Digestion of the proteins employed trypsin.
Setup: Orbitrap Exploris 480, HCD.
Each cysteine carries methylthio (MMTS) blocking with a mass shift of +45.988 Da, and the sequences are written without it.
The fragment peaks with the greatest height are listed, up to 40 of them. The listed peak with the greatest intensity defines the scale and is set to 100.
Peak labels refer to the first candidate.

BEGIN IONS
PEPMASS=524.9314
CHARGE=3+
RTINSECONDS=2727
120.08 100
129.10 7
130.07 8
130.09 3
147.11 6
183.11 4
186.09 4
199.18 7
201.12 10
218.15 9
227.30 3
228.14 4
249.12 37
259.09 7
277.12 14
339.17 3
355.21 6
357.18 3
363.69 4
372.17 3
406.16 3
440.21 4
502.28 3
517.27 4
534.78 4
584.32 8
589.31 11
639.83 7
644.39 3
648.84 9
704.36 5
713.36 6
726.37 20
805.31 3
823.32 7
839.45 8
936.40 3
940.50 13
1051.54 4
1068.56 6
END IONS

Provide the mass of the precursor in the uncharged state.
Take the m/z, subtract 1.00728, multiply what remains by 3, and you get 1571.772 Da.

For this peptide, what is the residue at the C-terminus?
K, lysine.

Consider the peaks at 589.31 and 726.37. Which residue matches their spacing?
The distance between the peaks is 137.06, which fits the residue mass of histidine (H), 137.06.

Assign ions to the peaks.
147.11 is y1, 218.15 is y2, 355.21 is y3, 502.28 is y4, 589.31 is y5, 726.37 is y6, 363.69 is y6++, 839.45 is y7, 940.50 is y8, 1068.56 is y9, 534.78 is y9++, 584.32 is y10++, 648.84 is y11++, 713.36 is y12++, 277.12 is b2, 406.16 is b3, 129.10 is y1-H2O, 130.09 is y1-NH3, 201.12 is y2-NH3, 1051.54 is y9-NH3, 639.83 is y11-H2O++, 704.36 is y12-H2O++, 249.12 is a2, 228.14 is internal-VQ, 259.09 is internal-EE, 339.17 is internal-EVQ-H2O, 357.18 is internal-EVQ, 372.17 is internal-HSF, 120.08 is immonium F

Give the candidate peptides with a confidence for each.
1. FEEVQTIHSFHAK | confident, 99%